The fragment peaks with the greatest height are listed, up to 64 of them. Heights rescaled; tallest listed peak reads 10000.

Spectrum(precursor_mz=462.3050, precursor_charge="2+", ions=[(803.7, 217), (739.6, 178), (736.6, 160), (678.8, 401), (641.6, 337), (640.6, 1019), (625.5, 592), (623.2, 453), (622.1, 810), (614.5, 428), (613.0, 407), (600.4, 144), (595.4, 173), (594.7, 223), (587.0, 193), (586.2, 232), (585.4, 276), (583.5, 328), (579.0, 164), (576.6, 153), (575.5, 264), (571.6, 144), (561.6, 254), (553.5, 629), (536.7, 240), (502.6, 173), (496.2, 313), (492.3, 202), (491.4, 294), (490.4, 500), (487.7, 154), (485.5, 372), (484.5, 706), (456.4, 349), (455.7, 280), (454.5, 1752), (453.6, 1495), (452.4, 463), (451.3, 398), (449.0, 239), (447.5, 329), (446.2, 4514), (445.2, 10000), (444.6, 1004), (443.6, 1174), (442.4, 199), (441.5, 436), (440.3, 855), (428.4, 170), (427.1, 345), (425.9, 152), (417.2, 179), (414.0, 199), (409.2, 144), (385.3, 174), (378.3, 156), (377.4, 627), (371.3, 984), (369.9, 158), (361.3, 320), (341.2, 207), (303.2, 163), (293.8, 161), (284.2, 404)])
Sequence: GLIGVLPVR
Chance of being right: 0.95
Modifications: none
Precursor mass error: -1.0 ppm
Explained intensity: 18%
Cleavages seen: 4 of 8
Measured neutral mass: 922.595 Da
Annotated peaks:
m/z 284.2: b3
m/z 341.2: b4
m/z 371.3: y3
m/z 440.3: b5
m/z 453.6: precursor-H2O++
m/z 484.5: y4
m/z 553.5: b6
m/z 583.5: y5
m/z 640.6: y6
m/z 641.6: y6 isotope

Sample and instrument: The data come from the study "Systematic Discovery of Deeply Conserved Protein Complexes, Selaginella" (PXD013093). This one is from Selaginella moellendorffii. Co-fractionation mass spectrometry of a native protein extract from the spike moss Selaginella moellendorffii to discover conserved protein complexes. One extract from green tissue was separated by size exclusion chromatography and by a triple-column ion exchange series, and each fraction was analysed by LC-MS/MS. The sample: run type: fraction series; material: green tissue; extract: native protein extract, size exclusion chromatography; fraction: SEC fraction 04. Digestion enzyme: trypsin. Analysis was carried out on Orbitrap Fusion Lumos. Fragment m/z values are accurate only to about 0.5.